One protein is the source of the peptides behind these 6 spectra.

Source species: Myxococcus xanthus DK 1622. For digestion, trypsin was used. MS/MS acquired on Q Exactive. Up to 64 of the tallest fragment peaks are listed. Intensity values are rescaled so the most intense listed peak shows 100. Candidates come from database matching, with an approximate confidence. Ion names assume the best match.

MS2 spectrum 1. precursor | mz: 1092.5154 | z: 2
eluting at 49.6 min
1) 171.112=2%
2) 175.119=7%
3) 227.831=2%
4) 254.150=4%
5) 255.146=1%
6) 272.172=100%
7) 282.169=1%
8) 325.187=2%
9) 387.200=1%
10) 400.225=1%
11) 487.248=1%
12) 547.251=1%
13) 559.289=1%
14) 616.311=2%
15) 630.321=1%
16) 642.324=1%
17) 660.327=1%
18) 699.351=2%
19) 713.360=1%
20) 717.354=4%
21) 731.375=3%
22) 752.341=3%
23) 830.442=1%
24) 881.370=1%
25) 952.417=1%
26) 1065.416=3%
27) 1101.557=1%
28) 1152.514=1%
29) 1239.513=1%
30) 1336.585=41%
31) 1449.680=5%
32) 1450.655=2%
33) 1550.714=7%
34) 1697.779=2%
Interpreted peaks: 175.119 is y1 +R | 272.172 is y2 +P | 387.200 is y3 +D | 752.341 is y6 +AMY | 881.370 is y7 +E | 952.417 is y8 +A | 1152.514 is y10 +AE | 1239.513 is y11 +S | 1336.585 is y12 +P | 1449.680 is y13 +L | 1550.714 is y14 +T | 1697.779 is y15 +F | 171.112 is b2 +AV | 400.225 is b5 +TAG | 487.248 is b6 +S | 255.146 is y2-NH3 | 254.150 is b3-H2O | 325.187 is b4-H2O | 616.311 is b7-H2O | 717.354 is b8-H2O | 830.442 is b9-H2O
Proposed peptides:
1. AVTAGSFTLPSAEAEAMYDPR: 99%

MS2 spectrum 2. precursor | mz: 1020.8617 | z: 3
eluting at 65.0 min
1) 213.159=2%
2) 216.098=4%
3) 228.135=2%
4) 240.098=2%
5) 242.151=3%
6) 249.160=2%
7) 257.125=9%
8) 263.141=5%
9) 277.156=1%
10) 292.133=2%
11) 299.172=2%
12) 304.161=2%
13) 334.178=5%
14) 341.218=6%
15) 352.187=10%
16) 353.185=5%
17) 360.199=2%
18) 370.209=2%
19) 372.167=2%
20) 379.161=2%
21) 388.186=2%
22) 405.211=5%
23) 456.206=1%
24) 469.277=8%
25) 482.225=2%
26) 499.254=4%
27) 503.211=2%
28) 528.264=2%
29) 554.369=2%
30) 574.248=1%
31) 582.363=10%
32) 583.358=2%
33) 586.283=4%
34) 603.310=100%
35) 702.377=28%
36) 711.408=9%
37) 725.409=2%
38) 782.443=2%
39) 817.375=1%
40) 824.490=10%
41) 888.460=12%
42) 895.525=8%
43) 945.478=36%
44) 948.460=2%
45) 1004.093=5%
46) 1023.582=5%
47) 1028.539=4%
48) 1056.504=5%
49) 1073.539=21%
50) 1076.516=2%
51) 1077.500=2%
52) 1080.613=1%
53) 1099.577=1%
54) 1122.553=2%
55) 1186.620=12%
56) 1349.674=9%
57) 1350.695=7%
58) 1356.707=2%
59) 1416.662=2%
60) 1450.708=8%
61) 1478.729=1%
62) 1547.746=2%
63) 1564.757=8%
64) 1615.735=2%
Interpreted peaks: 304.161 is y2 +ER | 405.211 is y3 +T | 603.310 is y5 +PT | 702.377 is y6 +V | 888.460 is y7 +W | 945.478 is y8 +G | 1073.539 is y9 +Q | 1186.620 is y10 +L | 1349.674 is y11 +Y | 213.159 is b2 +LV | 341.218 is b3 +Q | 469.277 is b4 +Q | 582.363 is b5 +I | 711.408 is b6 +E | 824.490 is b7 +L | 895.525 is b8 +A | 1023.582 is b9 +Q | 1080.613 is b10 +G | 388.186 is y3-NH3 | 586.283 is y5-NH3 | 1056.504 is y9-NH3 | 528.264 is y9-H2O++ | 1547.746 is y13-NH3 | 554.369 is a5 | 216.098 is int(SQ) | 228.135 is int(VQ) | 242.151 is int(QI) | 249.160 is int(YL-CO) | 257.125 is int(QQ) | 277.156 is int(YL) | 299.172 is int(LQG) | 370.209 is int(QQI) | 372.167 is int(QGW) | 379.161 is int(SQY) | 499.254 is int(QQIE)
Proposed peptides:
1. LVQQIELAQGTTDVSQYLQGWVPTTER: 99%

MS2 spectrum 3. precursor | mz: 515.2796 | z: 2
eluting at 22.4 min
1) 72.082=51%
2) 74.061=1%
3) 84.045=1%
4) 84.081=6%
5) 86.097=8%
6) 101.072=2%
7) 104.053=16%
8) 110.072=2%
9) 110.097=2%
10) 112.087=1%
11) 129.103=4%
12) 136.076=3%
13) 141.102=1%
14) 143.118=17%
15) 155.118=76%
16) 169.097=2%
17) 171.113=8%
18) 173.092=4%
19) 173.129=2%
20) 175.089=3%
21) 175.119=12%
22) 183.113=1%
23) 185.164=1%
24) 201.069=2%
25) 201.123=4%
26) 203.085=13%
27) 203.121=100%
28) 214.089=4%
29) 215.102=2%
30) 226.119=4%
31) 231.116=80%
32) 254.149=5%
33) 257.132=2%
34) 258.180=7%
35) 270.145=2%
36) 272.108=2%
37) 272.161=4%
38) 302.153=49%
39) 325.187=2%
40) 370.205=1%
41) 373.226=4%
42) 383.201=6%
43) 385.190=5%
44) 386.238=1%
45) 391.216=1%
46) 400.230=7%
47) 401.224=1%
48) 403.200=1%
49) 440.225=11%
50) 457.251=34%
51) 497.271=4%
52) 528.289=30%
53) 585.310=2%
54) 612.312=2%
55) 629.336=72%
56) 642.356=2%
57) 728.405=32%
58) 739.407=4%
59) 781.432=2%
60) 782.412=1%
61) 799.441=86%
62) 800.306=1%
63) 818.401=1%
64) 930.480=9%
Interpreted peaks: 175.119 is y1 +R | 400.230 is y3 +PQ | 457.251 is y4 +G | 528.289 is y5 +A | 629.336 is y6 +T | 728.405 is y7 +V | 799.441 is y8 +A | 930.480 is y9 +M | 231.116 is b2 +VM | 302.153 is b3 +A | 401.224 is b4 +V | 383.201 is y3-NH3 | 440.225 is y4-NH3 | 781.432 is y8-H2O | 782.412 is y8-NH3 | 391.216 is y8-H2O++ | 612.312 is b7-H2O | 203.121 is a2 | 373.226 is a4 | 143.118 is int(AV-CO) | 171.113 is int(AV) | 173.092 is int(TA) | 173.129 is int(VT-CO) | 175.089 is int(MA-CO) | 183.113 is int(VT-H2O) | 201.123 is int(VT) | 203.085 is int(MA) | 226.119 is int(PQ) | 254.149 is int(AVT-H2O) | 272.161 is int(AVT) | 403.200 is int(MAVT) | 72.082 is immonium V | 74.061 is immonium T | 84.045 is immonium Q-NH3 | 101.072 is immonium Q | 104.053 is immonium M | 112.087 is immonium R-NH3
Proposed peptides:
1. VMAVTAGPQR: 99%

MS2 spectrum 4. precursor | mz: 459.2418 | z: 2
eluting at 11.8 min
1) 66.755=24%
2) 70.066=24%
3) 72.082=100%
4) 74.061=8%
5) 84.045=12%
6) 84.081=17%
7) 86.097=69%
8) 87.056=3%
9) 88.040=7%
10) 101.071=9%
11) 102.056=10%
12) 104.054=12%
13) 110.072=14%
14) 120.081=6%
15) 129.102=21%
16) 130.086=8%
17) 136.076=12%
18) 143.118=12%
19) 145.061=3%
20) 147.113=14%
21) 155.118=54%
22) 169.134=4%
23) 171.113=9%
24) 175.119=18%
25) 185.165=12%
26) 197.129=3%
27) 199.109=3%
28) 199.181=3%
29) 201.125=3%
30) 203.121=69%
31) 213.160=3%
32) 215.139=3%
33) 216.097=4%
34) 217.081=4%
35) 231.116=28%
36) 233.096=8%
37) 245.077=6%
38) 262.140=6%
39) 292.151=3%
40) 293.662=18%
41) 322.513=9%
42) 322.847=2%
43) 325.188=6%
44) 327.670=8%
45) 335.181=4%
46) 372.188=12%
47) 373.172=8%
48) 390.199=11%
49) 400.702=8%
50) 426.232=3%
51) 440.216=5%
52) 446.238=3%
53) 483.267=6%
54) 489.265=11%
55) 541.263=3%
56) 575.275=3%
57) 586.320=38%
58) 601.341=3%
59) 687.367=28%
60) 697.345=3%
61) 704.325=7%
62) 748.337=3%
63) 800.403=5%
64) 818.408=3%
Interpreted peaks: 147.113 is y1 +K | 262.140 is y2 +D | 390.199 is y3 +Q | 489.265 is y4 +V | 586.320 is y5 +P | 293.662 is y5++ | 687.367 is y6 +T | 818.408 is y7 +M | 231.116 is b2 +VM | 129.102 is y1-H2O | 130.086 is y1-NH3 | 372.188 is y3-H2O | 373.172 is y3-NH3 | 335.181 is y6-H2O++ | 800.403 is y7-H2O | 400.702 is y7-H2O++ | 203.121 is a2 | 169.134 is int(PV-CO) | 171.113 is int(TP-CO) | 197.129 is int(PV) | 199.109 is int(TP) | 233.096 is int(MT) | 325.188 is int(PVQ) | 426.232 is int(TPVQ) | 440.216 is int(PVQD) | 70.066 is immonium P | 72.082 is immonium V | 74.061 is immonium T | 84.045 is immonium Q-NH3 | 84.081 is immonium K-NH3 | 88.040 is immonium D | 101.071 is immonium Q | 104.054 is immonium M
Proposed peptides:
1. VMTPVQDK: 99%

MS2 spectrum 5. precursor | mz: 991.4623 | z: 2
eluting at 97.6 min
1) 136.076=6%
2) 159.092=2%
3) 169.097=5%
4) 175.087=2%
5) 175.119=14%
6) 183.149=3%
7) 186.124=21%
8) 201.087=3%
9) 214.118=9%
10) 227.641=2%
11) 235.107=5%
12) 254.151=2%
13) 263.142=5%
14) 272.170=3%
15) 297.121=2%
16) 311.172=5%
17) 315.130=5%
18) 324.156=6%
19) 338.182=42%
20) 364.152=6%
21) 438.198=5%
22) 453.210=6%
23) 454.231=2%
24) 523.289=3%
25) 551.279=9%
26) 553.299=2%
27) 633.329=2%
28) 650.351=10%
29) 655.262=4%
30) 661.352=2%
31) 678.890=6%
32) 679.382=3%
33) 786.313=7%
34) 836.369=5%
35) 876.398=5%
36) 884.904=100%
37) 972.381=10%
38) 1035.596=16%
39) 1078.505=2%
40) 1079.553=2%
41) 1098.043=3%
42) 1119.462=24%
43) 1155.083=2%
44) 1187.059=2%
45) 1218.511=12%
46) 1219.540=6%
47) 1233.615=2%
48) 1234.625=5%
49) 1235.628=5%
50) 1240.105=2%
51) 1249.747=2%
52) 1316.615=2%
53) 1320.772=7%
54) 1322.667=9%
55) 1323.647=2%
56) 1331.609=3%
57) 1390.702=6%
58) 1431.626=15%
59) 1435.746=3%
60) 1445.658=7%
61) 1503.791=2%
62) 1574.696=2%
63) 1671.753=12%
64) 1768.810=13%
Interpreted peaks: 175.119 is y1 +R | 338.182 is y2 +Y | 453.210 is y3 +D | 655.262 is y5 +SD | 786.313 is y6 +M | 972.381 is y7 +W | 1119.462 is y8 +F | 1218.511 is y9 +V | 1331.609 is y10 +L | 1445.658 is y11 +N | 1574.696 is y12 +E | 1671.753 is y13 +P | 836.369 is y13++ | 1768.810 is y14 +P | 884.904 is y14++ | 214.118 is b2 +NV | 311.172 is b3 +P | 876.398 is y14-NH3++ | 186.124 is a2 | 324.156 is int(PPE) | 438.198 is int(PPEN) | 454.231 is int(PENL) | 551.279 is int(PPENL) | 553.299 is int(PENLV) | 650.351 is int(PPENLV) | 136.076 is immonium Y | 159.092 is immonium W
Proposed peptides:
1. NVPPENLVFWMSDDYR: 99%

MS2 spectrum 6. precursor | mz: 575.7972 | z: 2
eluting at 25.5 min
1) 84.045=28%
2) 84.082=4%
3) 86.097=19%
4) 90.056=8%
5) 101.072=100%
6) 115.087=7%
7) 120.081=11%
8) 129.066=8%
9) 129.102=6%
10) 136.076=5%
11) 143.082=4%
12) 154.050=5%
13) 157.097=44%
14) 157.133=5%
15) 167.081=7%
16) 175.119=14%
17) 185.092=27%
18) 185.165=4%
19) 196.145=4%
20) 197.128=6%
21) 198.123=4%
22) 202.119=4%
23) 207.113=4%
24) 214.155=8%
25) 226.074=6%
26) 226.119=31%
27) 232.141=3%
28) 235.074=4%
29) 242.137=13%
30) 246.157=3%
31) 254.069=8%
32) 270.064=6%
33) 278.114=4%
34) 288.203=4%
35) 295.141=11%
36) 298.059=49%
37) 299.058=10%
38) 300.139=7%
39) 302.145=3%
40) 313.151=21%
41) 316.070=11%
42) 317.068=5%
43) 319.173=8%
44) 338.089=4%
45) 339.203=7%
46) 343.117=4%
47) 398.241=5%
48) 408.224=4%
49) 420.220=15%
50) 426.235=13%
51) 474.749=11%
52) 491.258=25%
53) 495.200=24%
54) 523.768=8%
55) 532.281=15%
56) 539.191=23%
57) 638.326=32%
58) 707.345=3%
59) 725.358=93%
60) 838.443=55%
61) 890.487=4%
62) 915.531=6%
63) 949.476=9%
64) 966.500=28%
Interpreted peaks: 175.119 is y1 +R | 232.141 is y2 +G | 319.173 is y3 +S | 420.220 is y4 +T | 491.258 is y5 +A | 638.326 is y6 +F | 725.358 is y7 +S | 838.443 is y8 +L | 966.500 is y9 +Q | 532.281 is y10++ +P | 185.092 is b2 +SP | 313.151 is b3 +Q | 426.235 is b4 +L | 302.145 is y3-NH3 | 707.345 is y7-H2O | 949.476 is y9-NH3 | 474.749 is y9-H2O++ | 523.768 is y10-NH3++ | 167.081 is b2-H2O | 295.141 is b3-H2O | 408.224 is b4-H2O | 157.097 is a2 | 398.241 is a4 | 198.123 is int(PQ-CO) | 226.119 is int(PQ) | 339.203 is int(PQL) | 84.045 is immonium Q-NH3 | 86.097 is immonium L/I | 101.072 is immonium Q | 120.081 is immonium F
Proposed peptides:
1. SPQLSFATSGR: 99%

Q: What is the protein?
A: Alpha-2-macroglobulin (MXAN_2417, Q1D9N6).